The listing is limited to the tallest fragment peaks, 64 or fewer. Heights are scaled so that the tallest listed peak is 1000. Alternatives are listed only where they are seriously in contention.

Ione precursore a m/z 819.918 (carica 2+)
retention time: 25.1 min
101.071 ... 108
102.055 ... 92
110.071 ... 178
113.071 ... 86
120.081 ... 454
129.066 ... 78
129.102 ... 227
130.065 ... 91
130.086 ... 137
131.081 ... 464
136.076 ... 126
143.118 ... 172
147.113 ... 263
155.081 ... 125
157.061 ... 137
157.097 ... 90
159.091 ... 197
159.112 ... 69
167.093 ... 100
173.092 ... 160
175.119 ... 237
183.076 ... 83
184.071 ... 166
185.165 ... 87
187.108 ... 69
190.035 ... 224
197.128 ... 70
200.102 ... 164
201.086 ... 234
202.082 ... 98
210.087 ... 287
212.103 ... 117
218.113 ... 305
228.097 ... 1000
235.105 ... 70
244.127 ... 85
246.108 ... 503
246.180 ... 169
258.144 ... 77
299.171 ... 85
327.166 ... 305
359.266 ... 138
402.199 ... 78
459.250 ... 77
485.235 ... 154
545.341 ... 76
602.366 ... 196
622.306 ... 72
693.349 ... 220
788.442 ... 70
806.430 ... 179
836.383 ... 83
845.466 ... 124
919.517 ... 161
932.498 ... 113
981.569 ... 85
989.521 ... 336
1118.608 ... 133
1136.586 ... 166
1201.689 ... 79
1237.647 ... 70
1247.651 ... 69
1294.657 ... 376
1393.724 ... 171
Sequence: (+57.02)-TSVGTFGSGWGWLVK
Match probability: 0.60
Assigned peaks: y1 = 147.113; y2 = 246.180; y3 = 359.266; y4 = 545.341; y5 = 602.366; y6 = 788.442; y7 = 845.466; y8 = 932.498; y9 = 989.521; y10 = 1136.586; y11 = 1237.647; y12 = 1294.657; y13 = 1393.724; b2 = 246.108; b4 = 402.199; y1-H2O = 129.102; y1-NH3 = 130.086; b2-H2O = 228.097; b3-H2O = 327.166; b5-H2O = 485.235; a1 = 131.081; a2 = 218.113; internal-VG = 157.097; internal-SV-CO = 159.112; internal-GSG-H2O = 184.071; internal-SV = 187.108; internal-GSG = 202.082; internal-SVG = 244.127; internal-VGT = 258.144; immonium F = 120.081; immonium W = 159.091

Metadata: Proteolysis: trypsin. Fragmentation by HCD; spectra measured on Q Exactive HF.